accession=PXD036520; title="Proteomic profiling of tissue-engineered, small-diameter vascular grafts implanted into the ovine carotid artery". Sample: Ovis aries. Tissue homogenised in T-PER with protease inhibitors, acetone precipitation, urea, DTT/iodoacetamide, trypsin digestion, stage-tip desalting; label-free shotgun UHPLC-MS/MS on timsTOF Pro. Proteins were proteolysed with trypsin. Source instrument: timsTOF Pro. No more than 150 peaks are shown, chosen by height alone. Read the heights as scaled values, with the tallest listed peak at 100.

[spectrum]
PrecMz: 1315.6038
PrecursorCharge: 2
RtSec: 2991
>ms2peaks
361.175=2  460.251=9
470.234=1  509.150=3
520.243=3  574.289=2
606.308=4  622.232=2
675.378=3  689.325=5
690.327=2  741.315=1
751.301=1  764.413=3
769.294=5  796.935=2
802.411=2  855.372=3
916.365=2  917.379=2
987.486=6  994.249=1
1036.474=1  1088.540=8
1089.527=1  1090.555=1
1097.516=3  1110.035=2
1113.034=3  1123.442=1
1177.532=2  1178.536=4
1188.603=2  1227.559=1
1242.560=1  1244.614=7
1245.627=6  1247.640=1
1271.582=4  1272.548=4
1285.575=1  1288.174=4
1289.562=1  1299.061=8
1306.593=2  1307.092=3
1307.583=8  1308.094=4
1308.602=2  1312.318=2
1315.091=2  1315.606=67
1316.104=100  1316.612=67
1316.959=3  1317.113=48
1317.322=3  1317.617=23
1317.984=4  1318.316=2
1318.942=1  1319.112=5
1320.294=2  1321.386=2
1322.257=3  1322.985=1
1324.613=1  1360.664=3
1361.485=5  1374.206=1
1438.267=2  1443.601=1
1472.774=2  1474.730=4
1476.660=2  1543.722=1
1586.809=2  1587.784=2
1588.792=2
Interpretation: IYDDDFFQNLDGVTNALDNVDAR
Match confidence: 0.99
Mods: none | Chemical formula: C114H168N30O42 | Monoisotopic mass: 2629.1932 Da | Share of listed intensity explained: 72% | Cleavages seen: 13 of 22 | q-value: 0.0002 | Neutral mass: 2629.193 Da | Order not shown by the fragments: I1-Y2, Q8-L10, N15-A16, V20-R23
Fragment matches: 460.251 y4, 509.150 YDDD internal, 574.289 y5, 622.232 b5, 689.325 y6, 690.327 y6 13C, 751.301 b6-H2O, 769.294 b6, 802.411 y7, 916.365 b7, 987.486 y9, 1088.540 y10, 1177.532 y21^2, 1244.614 y12, 1245.627 y12 13C, 1271.582 b10, 1306.593 p-H2O^2, 1307.092 p-H2O^2 13C, 1307.583 p-H2O^2 13C2, 1308.094 p-H2O^2 13C3, 1315.606 p^2, 1316.104 p^2 13C, 1316.612 p^2 13C2, 1317.113 p^2 13C3, 1443.601 b12